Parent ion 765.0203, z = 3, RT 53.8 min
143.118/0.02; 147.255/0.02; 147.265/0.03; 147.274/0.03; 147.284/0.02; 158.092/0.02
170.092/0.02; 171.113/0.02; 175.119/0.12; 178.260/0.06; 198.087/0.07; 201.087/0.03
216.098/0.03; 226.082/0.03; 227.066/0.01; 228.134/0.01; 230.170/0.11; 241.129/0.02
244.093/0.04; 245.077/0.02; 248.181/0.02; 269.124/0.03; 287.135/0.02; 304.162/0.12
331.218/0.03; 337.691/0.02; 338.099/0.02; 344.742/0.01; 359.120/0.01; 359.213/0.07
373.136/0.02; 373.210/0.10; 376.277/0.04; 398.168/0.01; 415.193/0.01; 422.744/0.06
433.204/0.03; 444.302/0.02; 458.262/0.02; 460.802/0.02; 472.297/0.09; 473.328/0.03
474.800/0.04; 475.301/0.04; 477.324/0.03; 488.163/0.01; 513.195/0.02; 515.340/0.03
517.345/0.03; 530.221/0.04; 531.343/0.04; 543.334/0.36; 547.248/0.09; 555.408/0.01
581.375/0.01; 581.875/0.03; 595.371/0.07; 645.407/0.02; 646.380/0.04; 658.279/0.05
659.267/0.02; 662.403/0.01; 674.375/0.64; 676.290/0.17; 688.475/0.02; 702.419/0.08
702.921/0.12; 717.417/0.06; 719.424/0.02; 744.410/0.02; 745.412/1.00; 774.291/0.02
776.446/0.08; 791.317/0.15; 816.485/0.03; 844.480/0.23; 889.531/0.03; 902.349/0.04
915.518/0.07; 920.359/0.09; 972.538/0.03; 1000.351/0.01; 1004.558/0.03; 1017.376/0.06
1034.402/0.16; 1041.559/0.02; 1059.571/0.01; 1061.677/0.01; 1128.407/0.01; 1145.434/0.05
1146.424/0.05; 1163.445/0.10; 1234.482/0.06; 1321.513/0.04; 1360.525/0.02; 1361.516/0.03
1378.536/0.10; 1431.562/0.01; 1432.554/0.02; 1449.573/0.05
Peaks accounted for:
y1: 175.119
y2: 304.162
y3: 433.204
y4: 547.248
y5: 676.290
y6: 791.317
y7: 920.359
y8: 1034.402
y9: 1163.445
y10: 1234.482
y11: 1321.513
y12: 1378.536
y13: 1449.573
b1: 359.213
b2: 472.297
b3: 543.334
b4: 674.375
b5: 745.412
b6: 844.480
b7: 915.518
b8: 972.538
b9: 1059.571
y1-17: 158.092
y2-17: 287.135
y3-18: 415.193
y4-17: 530.221
y5-18: 658.279
y5-17: 659.267
y6-17: 774.291
y7-18: 902.349
y8-17: 1017.376
y9-18: 1145.434
y9-17: 1146.424
y12-18: 1360.525
y12-17: 1361.516
y13-18: 1431.562
y13-17: 1432.554
b9-18: 1041.559
a1: 331.218
a2: 444.302
a3: 515.340
a4: 646.380
a5: 717.417
a6: 816.485
internal AV-28: 143.118
internal AV: 171.113
internal AGS-18: 198.087
internal AE: 201.087
internal AGS: 216.098
internal EN-18: 226.082
internal ED-18: 227.066
internal VAG: 228.134
internal EN: 244.093
internal ED: 245.077
internal NED: 359.120
internal ENE: 373.136
internal ENED: 488.163
cleaved tag: 230.170
Rank 1: (tmt)-ELAMAVAGSAENEDENEER - 99%
Modified residues: a TMT 6/10/11-plex tag on the N-terminus | Share of listed intensity explained: 78% | Backbone bonds with an ion: 18 of 18 | Residues the ladder does not order: none
Another precursor seems to contribute: (tmt)-TK(tmt)PYIQVDIGGGQTK(tmt)/3 at m/z 764.79, with y1 376.277, y2 477.324, y4 662.403, b2 688.475, y5 719.424, y6 776.446, y7 889.531, y8 1004.558, b5 1061.677

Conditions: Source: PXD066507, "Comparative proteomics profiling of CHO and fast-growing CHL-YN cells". Biological source: Cricetulus griseus. Proteolysis: trypsin. Note that the data were acquired on Orbitrap Fusion Lumos with HCD fragmentation.